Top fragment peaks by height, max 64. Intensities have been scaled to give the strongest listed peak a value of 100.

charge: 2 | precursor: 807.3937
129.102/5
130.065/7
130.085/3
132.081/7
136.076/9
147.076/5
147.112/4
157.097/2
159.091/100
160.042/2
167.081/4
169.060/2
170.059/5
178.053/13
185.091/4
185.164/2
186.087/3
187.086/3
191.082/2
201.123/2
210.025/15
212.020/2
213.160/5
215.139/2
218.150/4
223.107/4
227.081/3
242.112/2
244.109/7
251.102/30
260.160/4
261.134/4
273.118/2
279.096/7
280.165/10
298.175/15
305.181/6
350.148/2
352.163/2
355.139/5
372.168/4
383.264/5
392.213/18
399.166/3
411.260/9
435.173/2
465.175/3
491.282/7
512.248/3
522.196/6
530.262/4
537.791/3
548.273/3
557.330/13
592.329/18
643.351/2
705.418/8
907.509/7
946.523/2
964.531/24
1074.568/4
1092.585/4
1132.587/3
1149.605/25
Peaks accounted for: y1 +K at 147.11, y2 +A at 218.15, y3 +S at 305.18, y4 +S at 392.21, y5 +V at 491.28, y6 +T at 592.33, y7 +I at 705.42, y9 +TT at 907.51, y10 +G at 964.53, y11 +Q at 1092.59, y12 +G at 1149.61, b2 +DY at 279.10, b3 +W at 465.18, b4 +G at 522.20, y1-H2O at 129.10, y1-NH3 at 130.09, y2-NH3 at 201.12, y10-H2O at 946.52, y11-H2O at 1074.57, y11-H2O^2 at 537.79, y12-NH3 at 1132.59, a2 at 251.10, internal-GQ at 186.09, internal-TI at 215.14, internal-WG at 244.11, internal-YW at 350.15, internal-WGQ at 372.17, Y immonium at 136.08, W immonium at 159.09
Potential peptides:
  DYWGQGTTITVSSAK, tentative, 50%
  DYWGQGTTLTVSSAK, tentative, 50%
These differ only by I and L, which have the same mass.
Precursor neutral mass: 1612.773 Da

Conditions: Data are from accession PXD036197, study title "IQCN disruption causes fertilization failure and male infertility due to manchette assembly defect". Sample species: Mus musculus. Recorded for this sample: strain: C57BL/6J; material: testis; time: 8 weeks of age; extract: calmodulin immunoprecipitation eluate. enzyme=trypsin. Instrument used: Q Exactive HF. Note that fragments of known charge are reported as if singly charged.